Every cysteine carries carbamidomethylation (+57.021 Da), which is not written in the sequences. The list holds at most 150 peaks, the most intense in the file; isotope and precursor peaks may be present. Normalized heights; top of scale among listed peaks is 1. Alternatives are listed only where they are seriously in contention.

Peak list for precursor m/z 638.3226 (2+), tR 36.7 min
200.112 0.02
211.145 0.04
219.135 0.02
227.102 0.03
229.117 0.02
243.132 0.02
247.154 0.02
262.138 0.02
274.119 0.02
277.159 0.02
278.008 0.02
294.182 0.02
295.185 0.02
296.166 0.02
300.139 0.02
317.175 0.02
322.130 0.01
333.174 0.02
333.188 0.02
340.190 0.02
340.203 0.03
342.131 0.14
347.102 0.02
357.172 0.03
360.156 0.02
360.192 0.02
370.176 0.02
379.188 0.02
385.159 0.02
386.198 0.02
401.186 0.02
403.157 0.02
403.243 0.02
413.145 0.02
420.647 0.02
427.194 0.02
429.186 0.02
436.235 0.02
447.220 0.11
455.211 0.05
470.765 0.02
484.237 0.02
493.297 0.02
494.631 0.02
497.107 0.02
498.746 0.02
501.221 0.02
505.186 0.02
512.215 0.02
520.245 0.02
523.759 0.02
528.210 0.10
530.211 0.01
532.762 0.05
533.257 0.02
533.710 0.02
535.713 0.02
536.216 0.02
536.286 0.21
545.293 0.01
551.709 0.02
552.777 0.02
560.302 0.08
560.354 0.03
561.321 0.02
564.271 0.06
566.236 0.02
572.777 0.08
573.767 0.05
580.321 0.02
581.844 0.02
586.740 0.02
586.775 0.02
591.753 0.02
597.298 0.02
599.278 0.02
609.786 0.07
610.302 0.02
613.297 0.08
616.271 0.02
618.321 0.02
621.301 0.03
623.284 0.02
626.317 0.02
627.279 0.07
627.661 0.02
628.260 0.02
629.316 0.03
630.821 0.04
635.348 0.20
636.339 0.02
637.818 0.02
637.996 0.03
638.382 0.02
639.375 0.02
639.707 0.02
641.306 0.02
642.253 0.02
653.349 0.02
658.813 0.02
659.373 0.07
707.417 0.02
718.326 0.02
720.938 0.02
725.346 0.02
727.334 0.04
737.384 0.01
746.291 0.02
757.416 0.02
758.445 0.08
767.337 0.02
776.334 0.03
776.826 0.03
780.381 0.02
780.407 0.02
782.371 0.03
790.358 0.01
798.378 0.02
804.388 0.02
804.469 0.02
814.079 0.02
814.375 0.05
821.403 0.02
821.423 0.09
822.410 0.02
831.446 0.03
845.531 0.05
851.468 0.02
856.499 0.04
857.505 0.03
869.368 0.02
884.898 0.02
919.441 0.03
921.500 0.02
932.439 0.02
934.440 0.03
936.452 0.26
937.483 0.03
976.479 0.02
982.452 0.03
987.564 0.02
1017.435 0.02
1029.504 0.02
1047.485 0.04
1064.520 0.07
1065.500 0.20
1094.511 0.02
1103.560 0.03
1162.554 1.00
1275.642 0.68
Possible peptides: {"LPEDWVGGQFK": "99%"}
Mods: none
Backbone bonds with an ion: 7 of 10
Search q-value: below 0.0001
From protein: ATP-dependent DNA helicase (CCNA_00694, A0A0H3C6D8)
Protein positions: 403-413
Species: Caulobacter vibrioides
Order not shown by the fragments: G7-Q9, F10-K11
Fragment ions: 211.15 (b2), 227.10 (internal-PE), 277.16 (y2-NH3), 294.18 (y2), 340.19 (b3), 342.13 (internal-PED), 455.21 (b4), 528.21 (internal-PEDW), 533.26 (y9^2), 536.29 (y5), 572.78 (y10-H2O^2), 618.32 (y6-NH3), 623.28 (b5-H2O), 627.28 (internal-PEDWV), 629.32 (parent-H2O^2), 635.35 (y6), 804.39 (y7-NH3), 821.42 (y7), 919.44 (y8-NH3), 936.45 (y8), 982.45 (b9), 1047.49 (y9-H2O), 1065.50 (y9), 1162.55 (y10), 1275.64 (parent)
Likely interfering peptide: HRPDYTPHVDCGDFVVVINADK [z=4] - 262.14 (y2), 447.22 (y4), 560.30 (y5), 659.37 (y6), 758.45 (y7), 857.51 (y8)

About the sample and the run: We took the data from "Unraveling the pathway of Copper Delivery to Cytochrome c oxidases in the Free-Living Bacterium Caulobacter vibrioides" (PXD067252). Sample source (organism): Caulobacter vibrioides NA1000. The sample was digested using trypsin. MS instrument: timsTOF Pro.